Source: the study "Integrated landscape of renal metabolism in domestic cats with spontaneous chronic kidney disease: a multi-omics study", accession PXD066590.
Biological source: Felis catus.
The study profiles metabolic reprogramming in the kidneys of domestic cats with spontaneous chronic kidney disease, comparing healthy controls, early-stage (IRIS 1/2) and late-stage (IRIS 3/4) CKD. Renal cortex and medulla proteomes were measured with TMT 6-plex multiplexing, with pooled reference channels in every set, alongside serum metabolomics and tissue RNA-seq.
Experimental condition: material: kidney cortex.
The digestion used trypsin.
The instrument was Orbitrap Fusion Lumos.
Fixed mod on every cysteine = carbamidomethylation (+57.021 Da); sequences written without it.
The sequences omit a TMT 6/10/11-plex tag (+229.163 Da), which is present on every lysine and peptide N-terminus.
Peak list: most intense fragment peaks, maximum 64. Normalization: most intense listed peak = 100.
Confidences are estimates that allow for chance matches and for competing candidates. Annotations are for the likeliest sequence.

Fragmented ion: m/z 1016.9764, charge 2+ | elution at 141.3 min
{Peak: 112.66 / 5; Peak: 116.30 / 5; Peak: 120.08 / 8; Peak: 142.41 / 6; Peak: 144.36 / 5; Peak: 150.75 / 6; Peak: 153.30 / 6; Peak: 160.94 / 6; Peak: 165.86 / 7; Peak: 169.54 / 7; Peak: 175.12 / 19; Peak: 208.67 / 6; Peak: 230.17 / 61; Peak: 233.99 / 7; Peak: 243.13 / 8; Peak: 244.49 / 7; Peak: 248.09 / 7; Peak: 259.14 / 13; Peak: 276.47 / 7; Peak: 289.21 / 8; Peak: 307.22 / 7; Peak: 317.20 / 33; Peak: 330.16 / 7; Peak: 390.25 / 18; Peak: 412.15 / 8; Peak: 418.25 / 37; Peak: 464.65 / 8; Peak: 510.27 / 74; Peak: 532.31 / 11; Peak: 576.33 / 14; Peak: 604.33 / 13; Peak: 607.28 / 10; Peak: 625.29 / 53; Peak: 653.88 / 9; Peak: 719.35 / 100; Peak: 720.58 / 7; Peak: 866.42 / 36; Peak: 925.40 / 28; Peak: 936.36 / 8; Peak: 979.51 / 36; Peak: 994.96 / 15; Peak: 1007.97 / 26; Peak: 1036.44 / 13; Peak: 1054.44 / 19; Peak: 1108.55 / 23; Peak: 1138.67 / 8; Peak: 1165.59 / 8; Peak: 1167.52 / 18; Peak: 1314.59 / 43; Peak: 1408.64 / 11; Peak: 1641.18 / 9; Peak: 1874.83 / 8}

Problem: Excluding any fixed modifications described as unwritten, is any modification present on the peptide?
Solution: No reportable modification.

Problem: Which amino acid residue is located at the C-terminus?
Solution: R (arginine).

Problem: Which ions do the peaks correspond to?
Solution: {"175.12": "y1", "510.27": "y4", "625.29": "y5", "925.40": "y9", "1054.44": "y10", "1167.52": "y11", "1314.59": "y12", "317.20": "b1", "418.25": "b2", "604.33": "b3", "719.35": "b4", "866.42": "b5", "979.51": "b6", "1108.55": "b7", "259.14": "y2-NH3", "607.28": "y5-H2O", "1036.44": "y10-H2O", "289.21": "a1", "390.25": "a2", "576.33": "a3", "1007.97": "p-H2O++", "243.13": "int(IE)", "120.08": "immonium F", "230.17": "whole tag"}

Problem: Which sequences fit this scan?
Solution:
1. STWDFIEGGADDSFTR	near certain, 99%

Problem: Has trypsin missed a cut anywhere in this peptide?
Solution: The peptide contains none.

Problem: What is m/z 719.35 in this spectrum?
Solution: That peak, m/z 719.35, is b4: the first 4 residues (STWD), charge 1+.